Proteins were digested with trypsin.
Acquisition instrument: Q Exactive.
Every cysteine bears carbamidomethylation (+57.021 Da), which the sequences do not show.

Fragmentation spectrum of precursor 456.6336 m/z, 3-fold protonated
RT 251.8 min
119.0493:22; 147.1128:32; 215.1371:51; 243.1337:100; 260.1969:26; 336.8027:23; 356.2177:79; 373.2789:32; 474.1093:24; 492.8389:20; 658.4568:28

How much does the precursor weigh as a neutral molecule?
Multiplying (m/z − 1.00728) by 3 gives a neutral mass of 1366.879 Da.

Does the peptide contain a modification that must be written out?
No reportable modification.

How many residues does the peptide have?
12 residues in total.

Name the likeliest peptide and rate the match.
IELLQLATLLLK
ID confidence: confident, 99%

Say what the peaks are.
b2: 243.1337
b3: 356.2177
a2: 215.1371
y1: 147.1128
y3: 373.2789
y2: 260.1969

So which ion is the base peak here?
That's b2 at m/z 243.1337, in other words the first 2 residues (IE), charge 1+.

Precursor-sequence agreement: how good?
The error is -0.7 ppm, given a calculated m/z of 456.6339.